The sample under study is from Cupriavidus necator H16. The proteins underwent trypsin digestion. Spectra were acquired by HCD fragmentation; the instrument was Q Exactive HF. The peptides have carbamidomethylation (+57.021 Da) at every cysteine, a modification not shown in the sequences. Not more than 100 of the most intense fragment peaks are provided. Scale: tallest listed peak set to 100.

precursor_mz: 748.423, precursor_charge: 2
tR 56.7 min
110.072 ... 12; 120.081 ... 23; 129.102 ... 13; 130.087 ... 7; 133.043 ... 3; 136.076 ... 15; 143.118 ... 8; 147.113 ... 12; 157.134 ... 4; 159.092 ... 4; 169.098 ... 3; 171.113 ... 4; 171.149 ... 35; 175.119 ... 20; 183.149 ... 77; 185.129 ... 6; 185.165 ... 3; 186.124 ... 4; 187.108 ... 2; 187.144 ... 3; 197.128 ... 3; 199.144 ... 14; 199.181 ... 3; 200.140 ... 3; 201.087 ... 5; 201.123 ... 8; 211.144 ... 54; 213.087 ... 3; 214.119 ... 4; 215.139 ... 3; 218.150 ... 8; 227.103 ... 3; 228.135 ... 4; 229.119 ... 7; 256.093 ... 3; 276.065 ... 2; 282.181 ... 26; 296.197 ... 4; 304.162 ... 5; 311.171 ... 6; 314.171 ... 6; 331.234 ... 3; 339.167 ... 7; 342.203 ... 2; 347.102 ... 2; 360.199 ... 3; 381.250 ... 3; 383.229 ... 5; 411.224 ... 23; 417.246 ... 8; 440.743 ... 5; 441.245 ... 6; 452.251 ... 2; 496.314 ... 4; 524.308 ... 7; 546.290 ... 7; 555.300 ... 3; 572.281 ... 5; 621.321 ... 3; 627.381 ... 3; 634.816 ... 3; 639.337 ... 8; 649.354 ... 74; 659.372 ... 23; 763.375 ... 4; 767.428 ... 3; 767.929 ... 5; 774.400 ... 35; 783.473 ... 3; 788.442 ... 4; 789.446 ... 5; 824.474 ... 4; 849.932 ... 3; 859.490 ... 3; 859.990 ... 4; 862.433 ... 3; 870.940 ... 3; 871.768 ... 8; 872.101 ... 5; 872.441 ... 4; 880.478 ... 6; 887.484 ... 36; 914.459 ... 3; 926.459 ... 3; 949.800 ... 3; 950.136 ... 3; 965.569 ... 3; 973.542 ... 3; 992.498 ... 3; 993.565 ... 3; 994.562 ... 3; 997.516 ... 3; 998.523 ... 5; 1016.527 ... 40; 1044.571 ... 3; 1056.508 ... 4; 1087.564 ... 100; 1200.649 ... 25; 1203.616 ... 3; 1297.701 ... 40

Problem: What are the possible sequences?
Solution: VVPLAELDLEIER [very high, 99%]

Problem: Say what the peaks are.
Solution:
* 157.134 = internal LA-CO
* 171.149 = a2
* 175.119 = y1
* 183.149 = internal PL-CO
* 185.129 = internal LA
* 197.128 = internal VP
* 199.144 = b2
* 201.087 = internal AE
* 201.123 = internal LD-CO
* 211.144 = internal PL
* 229.119 = internal LD
* 282.181 = internal PLA
* 296.197 = b3
* 304.162 = y2
* 314.171 = internal LAE
* 342.203 = internal LDL
* 381.250 = internal VPLA
* 411.224 = internal PLAE
* 417.246 = y3
* 524.308 = internal PLAEL
* 546.290 = y4
* 639.337 = internal PLAELD
* 649.354 = y11²⁺
* 659.372 = y5
* 774.400 = y6
* 887.484 = y7
* 998.523 = y8-H2O
* 1016.527 = y8
* 1087.564 = y9
* 1200.649 = y10
* 1297.701 = y11